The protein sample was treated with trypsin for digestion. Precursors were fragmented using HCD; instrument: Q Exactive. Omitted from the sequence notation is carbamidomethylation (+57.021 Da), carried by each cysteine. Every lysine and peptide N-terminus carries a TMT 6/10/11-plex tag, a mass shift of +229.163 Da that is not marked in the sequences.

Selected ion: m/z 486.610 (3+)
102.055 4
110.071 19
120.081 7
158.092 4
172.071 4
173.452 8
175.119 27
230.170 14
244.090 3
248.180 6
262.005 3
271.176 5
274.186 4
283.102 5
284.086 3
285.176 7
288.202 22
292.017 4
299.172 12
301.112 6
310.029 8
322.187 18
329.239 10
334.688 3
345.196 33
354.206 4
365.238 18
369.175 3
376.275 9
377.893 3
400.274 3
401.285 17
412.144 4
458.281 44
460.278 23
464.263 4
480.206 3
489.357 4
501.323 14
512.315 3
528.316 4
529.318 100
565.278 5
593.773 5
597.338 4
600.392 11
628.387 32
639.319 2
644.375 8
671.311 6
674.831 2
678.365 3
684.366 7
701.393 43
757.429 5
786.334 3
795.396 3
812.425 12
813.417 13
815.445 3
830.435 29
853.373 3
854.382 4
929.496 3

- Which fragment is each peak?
  175.119 y1; 288.202 y2; 401.285 y3; 644.375 y5; 701.393 y6; 830.435 y7; 929.496 y8; 345.196 b1; 458.281 b2; 529.318 b3; 628.387 b4; 757.429 b5; 158.092 y1-NH3; 271.176 y2-NH3; 512.315 y4-H2O; 684.366 y6-NH3; 812.425 y7-H2O; 501.323 a3; 600.392 a4; 172.071 internal-GN; 244.090 internal-NE; 283.102 internal-EGN-H2O; 301.112 internal-EGN; 102.055 E immonium; 230.170 intact tag

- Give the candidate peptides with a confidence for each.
  DLAVEGNEIIR
Posterior probability: 99%